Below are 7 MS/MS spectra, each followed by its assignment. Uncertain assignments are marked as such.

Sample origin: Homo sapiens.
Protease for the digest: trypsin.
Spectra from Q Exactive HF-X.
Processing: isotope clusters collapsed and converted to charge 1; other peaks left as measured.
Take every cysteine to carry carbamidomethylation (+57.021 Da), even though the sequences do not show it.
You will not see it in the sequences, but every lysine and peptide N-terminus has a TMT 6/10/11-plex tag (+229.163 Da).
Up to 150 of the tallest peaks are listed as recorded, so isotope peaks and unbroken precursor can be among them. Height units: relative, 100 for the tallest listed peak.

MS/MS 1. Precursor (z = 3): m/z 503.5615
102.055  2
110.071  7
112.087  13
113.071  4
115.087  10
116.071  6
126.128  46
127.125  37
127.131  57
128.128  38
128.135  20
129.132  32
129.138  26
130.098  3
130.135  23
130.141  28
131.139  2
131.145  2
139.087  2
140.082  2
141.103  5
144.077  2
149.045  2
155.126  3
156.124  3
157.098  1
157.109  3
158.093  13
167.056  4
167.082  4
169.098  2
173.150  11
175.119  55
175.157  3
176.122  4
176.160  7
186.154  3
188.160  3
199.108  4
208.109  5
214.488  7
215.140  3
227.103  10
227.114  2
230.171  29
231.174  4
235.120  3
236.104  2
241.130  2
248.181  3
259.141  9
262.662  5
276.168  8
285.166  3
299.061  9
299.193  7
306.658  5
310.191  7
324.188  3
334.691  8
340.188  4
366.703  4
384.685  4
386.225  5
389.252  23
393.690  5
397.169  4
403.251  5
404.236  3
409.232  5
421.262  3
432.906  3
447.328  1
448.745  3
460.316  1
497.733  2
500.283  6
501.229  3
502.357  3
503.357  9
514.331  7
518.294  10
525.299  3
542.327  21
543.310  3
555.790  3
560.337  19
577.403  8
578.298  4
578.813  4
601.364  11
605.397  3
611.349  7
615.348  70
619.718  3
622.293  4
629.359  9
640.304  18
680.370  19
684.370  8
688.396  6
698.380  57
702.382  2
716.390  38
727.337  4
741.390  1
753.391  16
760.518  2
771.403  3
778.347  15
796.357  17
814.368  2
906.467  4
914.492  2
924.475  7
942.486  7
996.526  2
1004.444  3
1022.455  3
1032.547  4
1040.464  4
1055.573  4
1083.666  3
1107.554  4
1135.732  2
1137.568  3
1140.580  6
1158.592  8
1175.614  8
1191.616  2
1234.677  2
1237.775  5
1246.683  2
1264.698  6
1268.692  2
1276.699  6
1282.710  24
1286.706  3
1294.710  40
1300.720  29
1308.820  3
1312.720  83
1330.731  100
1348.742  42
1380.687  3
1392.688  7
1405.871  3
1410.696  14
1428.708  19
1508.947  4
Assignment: S[Phospho]SRSS[Phospho]PELTR, 0.50; else SSRS[Phospho]S[Phospho]PELTR, 0.45
Ion assignments for the leading candidate:
102.055 E immonium
112.087 R-NH3 immonium
126.128 tag reporter
127.125 tag reporter
127.131 tag reporter
128.128 tag reporter
128.135 tag reporter
129.132 tag reporter
129.138 tag reporter
130.135 tag reporter
130.141 tag reporter
131.139 tag reporter
131.145 tag reporter
157.109 y1-H2O
158.093 y1-NH3
175.119 y1
176.122 y1 13C
230.171 whole tag
231.174 whole tag 13C
259.141 y2-NH3
276.168 y2
340.188 internal PEL
386.225 b2-H3PO4
389.252 y3
397.169 b1
500.283 y4-H2O
518.294 y4
542.327 b3-H3PO4
615.348 y5
622.293 b3-H2O
629.359 b4-H3PO4
640.304 b3
684.370 y6-H3PO4
727.337 b4
771.403 y7-H3PO4
796.357 b5-H3PO4
1022.455 b7-H3PO4

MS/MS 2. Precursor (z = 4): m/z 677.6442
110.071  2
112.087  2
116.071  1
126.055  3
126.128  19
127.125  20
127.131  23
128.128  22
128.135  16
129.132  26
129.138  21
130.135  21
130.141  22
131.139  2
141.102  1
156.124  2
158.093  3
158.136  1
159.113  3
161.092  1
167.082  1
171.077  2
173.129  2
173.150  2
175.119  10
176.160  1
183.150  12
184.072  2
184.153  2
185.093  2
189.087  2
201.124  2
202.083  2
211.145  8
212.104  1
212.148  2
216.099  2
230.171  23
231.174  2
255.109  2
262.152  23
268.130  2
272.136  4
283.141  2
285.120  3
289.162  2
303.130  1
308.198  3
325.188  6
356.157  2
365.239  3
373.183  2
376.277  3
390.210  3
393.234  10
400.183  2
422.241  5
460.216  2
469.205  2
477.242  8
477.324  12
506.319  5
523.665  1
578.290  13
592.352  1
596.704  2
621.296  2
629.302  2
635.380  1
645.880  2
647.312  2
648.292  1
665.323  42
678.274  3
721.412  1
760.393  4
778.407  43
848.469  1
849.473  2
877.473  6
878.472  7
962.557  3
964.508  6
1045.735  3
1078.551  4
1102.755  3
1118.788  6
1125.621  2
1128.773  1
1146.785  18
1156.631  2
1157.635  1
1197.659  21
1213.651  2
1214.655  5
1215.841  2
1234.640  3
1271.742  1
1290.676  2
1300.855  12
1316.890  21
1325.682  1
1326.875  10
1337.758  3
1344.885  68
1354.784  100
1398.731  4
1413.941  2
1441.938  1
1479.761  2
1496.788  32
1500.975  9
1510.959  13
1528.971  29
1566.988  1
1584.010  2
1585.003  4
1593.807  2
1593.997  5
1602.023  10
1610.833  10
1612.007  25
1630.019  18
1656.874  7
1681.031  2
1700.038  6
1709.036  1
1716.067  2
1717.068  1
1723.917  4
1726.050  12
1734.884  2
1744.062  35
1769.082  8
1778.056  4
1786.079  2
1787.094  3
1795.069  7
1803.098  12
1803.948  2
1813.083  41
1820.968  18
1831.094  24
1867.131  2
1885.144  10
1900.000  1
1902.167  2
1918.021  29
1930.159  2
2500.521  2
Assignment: KKTTPTPSTNSVLSTSTNR, 0.99
Ion assignments:
112.087 R-NH3 immonium
126.128 tag reporter
127.125 tag reporter
127.131 tag reporter
128.128 tag reporter
128.135 tag reporter
129.132 tag reporter
129.138 tag reporter
130.135 tag reporter
130.141 tag reporter
131.139 tag reporter
158.093 y1-NH3
161.092 internal ST-CO
167.082 internal PS-H2O
171.077 internal ST-H2O
173.129 internal LS-CO
175.119 y1
184.072 internal NS-H2O
185.093 internal PS
189.087 internal ST
201.124 internal LS
202.083 internal NS
216.099 internal TN
230.171 whole tag
231.174 whole tag 13C
272.136 y2-NH3
285.120 internal STN-H2O
289.162 y2
303.130 internal STN
373.183 y3-NH3
390.210 y3
400.183 internal PSTN
460.216 y4-NH3
477.242 y4
578.290 y5
647.312 y6-H2O
648.292 y6-NH3
665.323 y6
760.393 y7-H2O
778.407 y7
877.473 y8
964.508 y9
1045.735 b3
1078.551 y10
1118.788 a4
1128.773 b4-H2O
1146.785 b4
1316.890 a6
1326.875 b6-H2O
1344.885 b6
1413.941 a7
1441.938 b7
1500.975 a8
1510.959 b8-H2O
1528.971 b8
1602.023 a9
1612.007 b9-H2O
1630.019 b9
1716.067 a10
1717.068 a10 13C
1726.050 b10-H2O
1744.062 b10
1803.098 a11
1813.083 b11-H2O
1831.094 b11
1902.167 a12
1930.159 b12

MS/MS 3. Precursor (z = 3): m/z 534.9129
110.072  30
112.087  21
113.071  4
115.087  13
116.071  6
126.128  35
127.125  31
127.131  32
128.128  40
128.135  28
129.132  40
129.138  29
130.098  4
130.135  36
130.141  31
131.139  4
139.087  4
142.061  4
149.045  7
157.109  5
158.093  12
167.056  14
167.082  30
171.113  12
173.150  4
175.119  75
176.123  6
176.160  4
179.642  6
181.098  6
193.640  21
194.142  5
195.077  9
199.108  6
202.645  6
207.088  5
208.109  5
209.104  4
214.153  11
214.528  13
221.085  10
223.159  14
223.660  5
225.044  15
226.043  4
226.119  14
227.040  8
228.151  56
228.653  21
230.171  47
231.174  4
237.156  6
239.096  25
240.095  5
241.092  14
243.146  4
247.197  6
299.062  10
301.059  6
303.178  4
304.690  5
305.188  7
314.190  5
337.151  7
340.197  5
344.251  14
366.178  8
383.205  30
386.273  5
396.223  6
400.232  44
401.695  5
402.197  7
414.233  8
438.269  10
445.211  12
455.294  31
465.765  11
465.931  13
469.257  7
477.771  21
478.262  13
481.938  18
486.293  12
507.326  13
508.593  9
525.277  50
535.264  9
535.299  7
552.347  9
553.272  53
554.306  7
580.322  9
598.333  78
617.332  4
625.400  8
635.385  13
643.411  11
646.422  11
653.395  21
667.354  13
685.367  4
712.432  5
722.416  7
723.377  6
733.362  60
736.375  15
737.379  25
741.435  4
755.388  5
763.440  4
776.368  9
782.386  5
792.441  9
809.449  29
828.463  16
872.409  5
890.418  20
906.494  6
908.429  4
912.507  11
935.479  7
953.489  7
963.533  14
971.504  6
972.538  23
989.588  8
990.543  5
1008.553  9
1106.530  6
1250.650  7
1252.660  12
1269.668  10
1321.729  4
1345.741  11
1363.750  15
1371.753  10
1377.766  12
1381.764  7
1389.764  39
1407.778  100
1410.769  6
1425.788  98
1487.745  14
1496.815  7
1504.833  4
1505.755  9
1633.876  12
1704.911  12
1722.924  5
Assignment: RS[Phospho]PTSS[Phospho]PTPQR, 0.90
Ion assignments:
112.087 R-NH3 immonium
126.128 tag reporter
127.125 tag reporter
127.131 tag reporter
128.128 tag reporter
128.135 tag reporter
129.132 tag reporter
129.138 tag reporter
130.135 tag reporter
130.141 tag reporter
131.139 tag reporter
157.109 y1-H2O
158.093 y1-NH3
175.119 y1
176.123 y1 13C
193.640 b1(2+)
194.142 b1(2+) 13C
228.151 b2-H3PO4(2+)
228.653 b2-H3PO4(2+) 13C
230.171 whole tag
231.174 whole tag 13C
303.178 y2
383.205 y3-NH3
386.273 b1
400.232 y3
455.294 b2-H3PO4
525.277 a2
552.347 b3-H3PO4
553.272 b2
580.322 y5-H2O
598.333 y5
653.395 b4-H3PO4
667.354 y6-H3PO4
733.362 b4-H2O

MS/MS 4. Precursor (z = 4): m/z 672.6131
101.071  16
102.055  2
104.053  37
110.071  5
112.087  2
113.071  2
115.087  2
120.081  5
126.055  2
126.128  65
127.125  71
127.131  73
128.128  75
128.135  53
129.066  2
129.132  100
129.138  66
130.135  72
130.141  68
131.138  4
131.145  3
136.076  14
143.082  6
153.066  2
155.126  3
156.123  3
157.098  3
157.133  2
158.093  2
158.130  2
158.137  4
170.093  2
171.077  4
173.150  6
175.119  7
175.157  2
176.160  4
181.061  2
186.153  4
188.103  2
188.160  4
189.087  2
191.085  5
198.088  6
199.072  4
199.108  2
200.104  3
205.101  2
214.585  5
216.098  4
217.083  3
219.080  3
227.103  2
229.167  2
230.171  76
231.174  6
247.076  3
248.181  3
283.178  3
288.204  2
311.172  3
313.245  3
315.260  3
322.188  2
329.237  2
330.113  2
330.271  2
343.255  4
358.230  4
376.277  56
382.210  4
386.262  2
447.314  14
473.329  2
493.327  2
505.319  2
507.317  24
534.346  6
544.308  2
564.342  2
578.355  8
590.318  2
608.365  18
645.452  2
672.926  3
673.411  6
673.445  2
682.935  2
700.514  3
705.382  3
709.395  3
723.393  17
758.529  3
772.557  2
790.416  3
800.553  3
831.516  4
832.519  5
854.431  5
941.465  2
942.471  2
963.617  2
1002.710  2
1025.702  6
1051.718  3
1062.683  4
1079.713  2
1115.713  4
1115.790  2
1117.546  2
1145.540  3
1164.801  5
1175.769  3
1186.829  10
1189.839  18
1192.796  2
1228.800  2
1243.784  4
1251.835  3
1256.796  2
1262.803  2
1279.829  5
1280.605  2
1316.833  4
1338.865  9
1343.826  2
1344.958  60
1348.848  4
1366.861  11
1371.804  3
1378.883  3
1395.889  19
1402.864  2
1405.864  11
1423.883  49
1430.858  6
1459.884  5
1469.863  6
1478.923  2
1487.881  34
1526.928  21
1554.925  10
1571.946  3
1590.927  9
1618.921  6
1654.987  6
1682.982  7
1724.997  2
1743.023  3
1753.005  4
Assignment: KGRPM[Oxidation]VISSGMQSMDTMK, 0.99
Ion assignments:
101.071 Q immonium
104.053 M immonium
112.087 R-NH3 immonium
126.128 tag reporter
127.125 tag reporter
127.131 tag reporter
128.128 tag reporter
128.135 tag reporter
129.132 tag reporter
129.138 tag reporter
130.135 tag reporter
130.141 tag reporter
131.138 tag reporter
131.145 tag reporter
230.171 whole tag
231.174 whole tag 13C
376.277 y1
507.317 y2
608.365 y3
705.382 y4-H2O
723.393 y4
772.557 a3
800.553 b3
854.431 y5
941.465 y6
942.471 y6 13C
1079.713 b6-CH4SO
1192.796 b7-CH4SO
1228.800 a7
1256.796 b7
1279.829 b8-CH4SO
1343.826 b8
1366.861 b9-CH4SO
1402.864 a9
1423.883 b10-CH4SO
1430.858 b9
1459.884 a10
1469.863 b10-H2O
1487.881 b10
1554.925 b11-CH4SO
1590.927 a11
1618.921 b11
1682.982 b12-CH4SO

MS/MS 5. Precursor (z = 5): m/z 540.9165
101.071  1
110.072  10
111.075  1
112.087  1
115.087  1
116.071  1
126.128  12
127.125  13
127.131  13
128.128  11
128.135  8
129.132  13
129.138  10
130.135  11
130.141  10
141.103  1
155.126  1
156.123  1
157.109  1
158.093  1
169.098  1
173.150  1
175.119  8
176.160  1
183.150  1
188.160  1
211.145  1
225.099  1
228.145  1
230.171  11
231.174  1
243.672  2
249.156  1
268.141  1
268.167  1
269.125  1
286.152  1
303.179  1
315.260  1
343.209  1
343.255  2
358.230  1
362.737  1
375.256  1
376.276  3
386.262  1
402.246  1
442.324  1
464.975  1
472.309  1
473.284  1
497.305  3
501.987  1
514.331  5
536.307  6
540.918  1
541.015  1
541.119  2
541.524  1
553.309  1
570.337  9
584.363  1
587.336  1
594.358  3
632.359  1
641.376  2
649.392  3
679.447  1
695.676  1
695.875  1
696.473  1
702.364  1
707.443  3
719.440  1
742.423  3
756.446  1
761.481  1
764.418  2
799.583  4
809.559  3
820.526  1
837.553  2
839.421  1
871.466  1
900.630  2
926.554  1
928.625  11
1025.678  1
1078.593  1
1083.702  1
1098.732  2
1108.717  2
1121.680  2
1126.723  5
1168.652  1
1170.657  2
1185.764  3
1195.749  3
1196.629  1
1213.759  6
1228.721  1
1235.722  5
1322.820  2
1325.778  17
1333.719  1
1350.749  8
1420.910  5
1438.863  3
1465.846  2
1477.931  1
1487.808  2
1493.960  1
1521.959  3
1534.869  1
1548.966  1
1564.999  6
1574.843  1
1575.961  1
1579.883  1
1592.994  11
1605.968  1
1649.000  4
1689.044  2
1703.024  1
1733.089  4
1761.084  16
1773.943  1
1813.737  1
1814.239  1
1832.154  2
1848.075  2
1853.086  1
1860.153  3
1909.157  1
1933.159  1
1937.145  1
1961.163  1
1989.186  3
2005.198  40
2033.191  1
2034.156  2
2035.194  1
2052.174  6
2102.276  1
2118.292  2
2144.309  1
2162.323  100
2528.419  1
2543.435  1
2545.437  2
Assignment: IVKEPTSHDNKDICK, 0.99
Ion assignments:
110.072 H immonium
111.075 H immonium 13C
126.128 tag reporter
127.125 tag reporter
127.131 tag reporter
128.128 tag reporter
128.135 tag reporter
129.132 tag reporter
129.138 tag reporter
130.135 tag reporter
130.141 tag reporter
230.171 whole tag
231.174 whole tag 13C
315.260 a1
343.255 b1
376.276 y1
442.324 b2
536.307 y2
540.918 precursor(5+)
584.363 internal KEP
587.336 internal DNK
649.392 y3
702.364 internal DNKD
764.418 y4
799.583 b3
900.630 a4
928.625 b4
1025.678 b5
1098.732 a6
1108.717 b6-H2O
1121.680 y5
1126.723 b6
1170.657 y14-H2O(2+)
1185.764 a7
1195.749 b7-H2O
1213.759 b7
1235.722 y6
1333.719 y7-NH3
1350.749 y7
1465.846 b9
1487.808 y8
1574.843 y9
1579.883 b10
1909.157 a11
1937.145 b11
2034.156 b12-H2O
2052.174 b12

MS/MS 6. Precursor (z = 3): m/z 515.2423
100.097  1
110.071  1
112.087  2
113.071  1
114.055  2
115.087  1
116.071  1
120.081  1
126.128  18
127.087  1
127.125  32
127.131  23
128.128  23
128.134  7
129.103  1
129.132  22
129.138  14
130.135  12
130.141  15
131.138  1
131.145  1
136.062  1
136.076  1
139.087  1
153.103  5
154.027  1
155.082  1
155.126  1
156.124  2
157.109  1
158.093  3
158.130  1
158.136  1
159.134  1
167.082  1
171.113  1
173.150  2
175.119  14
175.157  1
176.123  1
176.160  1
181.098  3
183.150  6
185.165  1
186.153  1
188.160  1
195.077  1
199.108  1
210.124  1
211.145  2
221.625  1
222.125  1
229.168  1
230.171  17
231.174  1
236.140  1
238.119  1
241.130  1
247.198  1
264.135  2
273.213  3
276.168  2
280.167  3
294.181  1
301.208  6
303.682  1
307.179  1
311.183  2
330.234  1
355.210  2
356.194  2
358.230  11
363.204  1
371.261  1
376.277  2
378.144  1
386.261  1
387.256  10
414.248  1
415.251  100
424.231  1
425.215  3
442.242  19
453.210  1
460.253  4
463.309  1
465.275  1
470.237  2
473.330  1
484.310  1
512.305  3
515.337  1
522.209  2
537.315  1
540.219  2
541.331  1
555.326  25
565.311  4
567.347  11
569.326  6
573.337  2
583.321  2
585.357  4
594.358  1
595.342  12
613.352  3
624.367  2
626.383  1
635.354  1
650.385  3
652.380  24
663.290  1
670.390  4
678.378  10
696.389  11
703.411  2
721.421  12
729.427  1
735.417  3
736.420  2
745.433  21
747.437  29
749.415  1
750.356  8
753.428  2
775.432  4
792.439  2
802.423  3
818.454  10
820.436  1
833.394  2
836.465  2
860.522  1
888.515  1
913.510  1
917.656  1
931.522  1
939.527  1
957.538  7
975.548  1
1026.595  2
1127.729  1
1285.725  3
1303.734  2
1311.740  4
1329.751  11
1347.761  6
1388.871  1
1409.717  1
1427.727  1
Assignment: AGGPTT[Phospho]PLS[Phospho]PTR, 0.95
Ion assignments:
112.087 R-NH3 immonium
126.128 tag reporter
127.087 internal GP-CO
127.125 tag reporter
127.131 tag reporter
128.128 tag reporter
128.134 tag reporter
129.132 tag reporter
129.138 tag reporter
130.135 tag reporter
130.141 tag reporter
131.138 tag reporter
131.145 tag reporter
155.082 internal GP
157.109 y1-H2O
158.093 y1-NH3
171.113 internal PT-CO
175.119 y1
176.123 y1 13C
181.098 internal PT-H2O
183.150 internal PL-CO
199.108 internal PT
211.145 internal PL
221.625 y4-H3PO4(2+)
222.125 y4-H3PO4(2+) 13C
230.171 whole tag
231.174 whole tag 13C
273.213 a1
276.168 y2
301.208 b1
330.234 a2
355.210 y3-H2O
356.194 y3-NH3
358.230 b2
378.144 internal PLS[Phospho]
387.256 a3
415.251 b3
442.242 y4-H3PO4
484.310 a4
512.305 b4
522.209 y4-H2O
540.219 y4
555.326 y5-H3PO4
585.357 a5
595.342 b5-H2O
613.352 b5
652.380 y6-H3PO4
696.389 b6-H3PO4
750.356 y6
833.394 y7-H3PO4

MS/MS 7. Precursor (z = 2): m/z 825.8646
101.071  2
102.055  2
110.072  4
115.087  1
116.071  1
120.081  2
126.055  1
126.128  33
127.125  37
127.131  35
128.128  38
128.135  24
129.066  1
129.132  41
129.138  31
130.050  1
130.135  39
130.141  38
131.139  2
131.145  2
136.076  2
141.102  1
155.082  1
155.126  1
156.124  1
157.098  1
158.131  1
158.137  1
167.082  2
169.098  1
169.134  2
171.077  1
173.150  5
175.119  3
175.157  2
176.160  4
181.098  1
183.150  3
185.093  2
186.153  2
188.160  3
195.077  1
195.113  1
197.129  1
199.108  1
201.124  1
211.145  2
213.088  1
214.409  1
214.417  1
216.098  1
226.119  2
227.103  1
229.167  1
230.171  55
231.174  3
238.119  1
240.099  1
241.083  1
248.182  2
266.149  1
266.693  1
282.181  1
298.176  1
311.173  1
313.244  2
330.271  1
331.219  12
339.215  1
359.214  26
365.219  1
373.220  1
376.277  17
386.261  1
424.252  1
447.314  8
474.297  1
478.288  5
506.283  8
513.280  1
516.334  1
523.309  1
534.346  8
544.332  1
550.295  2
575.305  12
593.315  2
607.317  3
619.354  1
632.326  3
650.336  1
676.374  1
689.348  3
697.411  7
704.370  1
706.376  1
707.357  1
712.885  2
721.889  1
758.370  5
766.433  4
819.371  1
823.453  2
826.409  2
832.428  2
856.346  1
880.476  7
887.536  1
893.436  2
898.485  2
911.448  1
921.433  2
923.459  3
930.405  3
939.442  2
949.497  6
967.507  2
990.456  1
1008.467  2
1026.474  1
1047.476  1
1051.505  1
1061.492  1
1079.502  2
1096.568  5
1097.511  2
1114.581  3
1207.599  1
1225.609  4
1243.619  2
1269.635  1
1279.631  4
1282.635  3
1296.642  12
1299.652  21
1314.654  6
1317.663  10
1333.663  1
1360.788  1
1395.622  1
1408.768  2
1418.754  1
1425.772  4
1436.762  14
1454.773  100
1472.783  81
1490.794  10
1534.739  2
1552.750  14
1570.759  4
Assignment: EFS[Phospho]GGS[Phospho]YSAK, 0.99
Ion assignments:
102.055 E immonium
120.081 F immonium
126.128 tag reporter
127.125 tag reporter
127.131 tag reporter
128.128 tag reporter
128.135 tag reporter
129.132 tag reporter
129.138 tag reporter
130.135 tag reporter
130.141 tag reporter
131.139 tag reporter
131.145 tag reporter
136.076 Y immonium
230.171 whole tag
231.174 whole tag 13C
331.219 a1
359.214 b1
376.277 y1
447.314 y2
478.288 a2
506.283 b2
516.334 y3-H2O
534.346 y3
575.305 b3-H3PO4
632.326 b4-H3PO4
689.348 b5-H3PO4
697.411 y4
766.433 y5-H3PO4
823.453 y6-H3PO4
856.346 b6-H3PO4
880.476 y7-H3PO4
921.433 y6
1047.476 y8-H3PO4